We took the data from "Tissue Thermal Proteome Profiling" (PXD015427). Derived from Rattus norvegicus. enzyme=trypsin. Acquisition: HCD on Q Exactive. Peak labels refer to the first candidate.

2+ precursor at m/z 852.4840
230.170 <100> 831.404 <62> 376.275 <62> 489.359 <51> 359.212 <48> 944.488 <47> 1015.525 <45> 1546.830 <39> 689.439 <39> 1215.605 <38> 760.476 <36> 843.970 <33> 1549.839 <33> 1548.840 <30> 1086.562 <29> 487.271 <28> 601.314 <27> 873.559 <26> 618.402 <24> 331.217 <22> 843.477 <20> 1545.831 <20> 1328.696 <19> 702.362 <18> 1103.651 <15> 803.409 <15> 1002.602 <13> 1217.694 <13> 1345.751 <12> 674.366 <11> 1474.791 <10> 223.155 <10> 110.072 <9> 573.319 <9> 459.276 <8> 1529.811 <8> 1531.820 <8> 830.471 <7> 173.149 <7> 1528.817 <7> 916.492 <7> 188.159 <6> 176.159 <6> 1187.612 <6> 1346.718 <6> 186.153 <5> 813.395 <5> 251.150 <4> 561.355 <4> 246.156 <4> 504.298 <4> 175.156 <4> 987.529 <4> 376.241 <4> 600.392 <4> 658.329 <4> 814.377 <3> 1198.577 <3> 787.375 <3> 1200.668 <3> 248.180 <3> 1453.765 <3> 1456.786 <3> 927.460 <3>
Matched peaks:
ion	m/z
y1 +K(tmt)	376.275
y2 +L	489.359
y3 +E	618.402
y4 +A	689.439
y5 +A	760.476
y6 +L	873.559
y7 +E	1002.602
y8 +T	1103.651
y9 +N	1217.694
y10 +Q	1345.751
b1 +(tmt)-E	359.212
b2 +Q	487.271
b3 +N	601.314
b4 +T	702.362
b5 +E	831.404
b6 +L	944.488
b7 +A	1015.525
b8 +A	1086.562
b9 +E	1215.605
b10 +L	1328.696
y3-H2O	600.392
y9-NH3	1200.668
b5-H2O	813.395
b5-NH3	814.377
b6-NH3	927.460
b9-NH3	1198.577
a1	331.217
a2	459.276
a3	573.319
a4	674.366
a5	803.409
a6	916.492
a7	987.529
a9	1187.612
p-H2O 2+	843.477
p-NH3 2+	843.970
cleaved tag	230.170
Match: (tmt)-EQNTELAAELK(tmt) [very high, 99%]
Modifications: a TMT 6/10/11-plex tag on the N-terminus and a TMT 6/10/11-plex tag on K11
Elemental formula: C68[13C]8H128N16[15N]2O25
Calculated mass: 1702.9507 Da
Precursor error: +1.6 ppm
Source protein: GRIP1-associated protein 1 (Gripap1, Q9JHZ4)
Protein positions: 357-367
Taxon: Rattus norvegicus
Residues whose order the peaks leave open: none